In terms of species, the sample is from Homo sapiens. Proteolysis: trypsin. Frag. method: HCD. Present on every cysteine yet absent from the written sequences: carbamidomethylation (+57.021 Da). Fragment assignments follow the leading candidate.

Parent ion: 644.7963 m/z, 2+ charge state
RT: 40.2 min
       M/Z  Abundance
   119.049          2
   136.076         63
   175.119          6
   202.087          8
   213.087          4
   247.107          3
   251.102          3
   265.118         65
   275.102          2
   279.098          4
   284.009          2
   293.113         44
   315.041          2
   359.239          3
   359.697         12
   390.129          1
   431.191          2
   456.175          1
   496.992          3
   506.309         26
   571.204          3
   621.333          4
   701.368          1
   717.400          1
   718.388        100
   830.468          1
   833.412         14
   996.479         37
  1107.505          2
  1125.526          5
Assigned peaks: y1 at 175.119, y3 at 359.239, y4 at 506.309, y5 at 621.333, y6 at 718.388, y6++ at 359.697, y7 at 833.412, y8 at 996.479, y9 at 1125.526, b2 at 293.113, b3 at 456.175, b4 at 571.204, y6-NH3 at 701.368, y9-H2O at 1107.505, b2-H2O at 275.102, a2 at 265.118, internal-DP at 213.087, internal-YD-CO at 251.102, internal-YD at 279.098, internal-PN[Deamidated]FA at 431.191, imm. Y at 136.076
Ranking:
  YEYDPN[Deamidated]FAIR (0.99)
Formula: C60H81N13O19
Monoisotopic mass: 1287.5772 Da
Precursor error: +0.7 ppm
Share of listed intensity explained: 95%
Bonds covered: 8 of 9
Protein's organism: Homo sapiens
Precursor neutral mass: 1287.578 Da